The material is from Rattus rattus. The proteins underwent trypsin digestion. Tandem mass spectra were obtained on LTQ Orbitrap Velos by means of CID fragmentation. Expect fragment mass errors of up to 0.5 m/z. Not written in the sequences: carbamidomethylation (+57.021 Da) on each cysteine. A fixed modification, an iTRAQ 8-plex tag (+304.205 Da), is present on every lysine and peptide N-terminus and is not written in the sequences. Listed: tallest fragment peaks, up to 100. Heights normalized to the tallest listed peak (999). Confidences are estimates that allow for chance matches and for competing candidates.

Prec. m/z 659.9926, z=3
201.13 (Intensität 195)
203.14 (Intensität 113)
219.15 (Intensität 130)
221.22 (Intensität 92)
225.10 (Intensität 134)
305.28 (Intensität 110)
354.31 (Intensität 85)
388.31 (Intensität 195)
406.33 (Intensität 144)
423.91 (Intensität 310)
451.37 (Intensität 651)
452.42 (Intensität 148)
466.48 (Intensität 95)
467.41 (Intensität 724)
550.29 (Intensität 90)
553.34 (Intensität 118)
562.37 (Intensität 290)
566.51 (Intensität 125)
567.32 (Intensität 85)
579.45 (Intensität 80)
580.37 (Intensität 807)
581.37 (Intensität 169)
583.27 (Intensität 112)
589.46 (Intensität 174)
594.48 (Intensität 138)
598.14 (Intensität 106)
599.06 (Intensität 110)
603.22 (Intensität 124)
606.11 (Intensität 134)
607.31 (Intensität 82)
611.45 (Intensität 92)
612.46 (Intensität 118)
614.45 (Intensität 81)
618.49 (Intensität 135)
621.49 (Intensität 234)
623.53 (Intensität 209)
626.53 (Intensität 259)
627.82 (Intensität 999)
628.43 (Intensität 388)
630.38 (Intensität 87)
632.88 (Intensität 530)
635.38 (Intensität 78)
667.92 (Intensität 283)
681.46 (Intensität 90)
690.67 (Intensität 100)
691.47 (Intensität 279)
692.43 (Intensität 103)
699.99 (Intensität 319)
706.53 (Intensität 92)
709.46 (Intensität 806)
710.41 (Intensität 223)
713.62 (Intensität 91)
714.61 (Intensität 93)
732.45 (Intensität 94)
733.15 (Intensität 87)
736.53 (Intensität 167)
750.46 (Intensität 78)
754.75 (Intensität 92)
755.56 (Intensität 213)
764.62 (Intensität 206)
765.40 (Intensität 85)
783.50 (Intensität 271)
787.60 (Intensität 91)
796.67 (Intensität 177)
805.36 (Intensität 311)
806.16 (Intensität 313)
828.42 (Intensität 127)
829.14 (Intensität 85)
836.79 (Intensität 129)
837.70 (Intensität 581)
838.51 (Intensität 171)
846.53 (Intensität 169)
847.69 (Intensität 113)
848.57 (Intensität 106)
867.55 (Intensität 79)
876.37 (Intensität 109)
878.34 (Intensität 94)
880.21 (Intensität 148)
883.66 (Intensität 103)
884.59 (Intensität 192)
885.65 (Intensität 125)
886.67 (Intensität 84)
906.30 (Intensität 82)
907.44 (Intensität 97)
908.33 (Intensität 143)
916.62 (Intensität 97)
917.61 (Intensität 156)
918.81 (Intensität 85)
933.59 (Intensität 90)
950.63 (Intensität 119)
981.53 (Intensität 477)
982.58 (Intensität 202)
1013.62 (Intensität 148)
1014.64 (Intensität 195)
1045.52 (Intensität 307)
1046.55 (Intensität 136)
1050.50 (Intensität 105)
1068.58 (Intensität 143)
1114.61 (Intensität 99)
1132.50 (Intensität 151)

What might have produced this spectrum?
TFTEM[Oxidation]DSHEEK, probability 99%

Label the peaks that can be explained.
* 406.33 = b1
* 423.91 = y4 2+
* 451.37 = y1
* 452.42 = y1 isotope
* 467.41 = y5 2+
* 553.34 = b2
* 562.37 = y2-H2O
* 580.37 = y2
* 581.37 = y2 isotope
* 635.38 = b8 2+
* 699.99 = b9 2+
* 709.46 = y3
* 710.41 = y3 isotope
* 713.62 = y9 2+
* 764.62 = b10 2+
* 783.50 = b4
* 846.53 = y4
* 847.69 = y4 isotope
* 933.59 = y5
* 1045.52 = b6
* 1046.55 = b6 isotope
* 1132.50 = b7

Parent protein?
Coatomer subunit delta (Arcn1, Q66H80, Rattus norvegicus), residues 132 to 142.

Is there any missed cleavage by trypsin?
No.

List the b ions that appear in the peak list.
b1, b2, b4, b6, b7, b8, b9 and b10.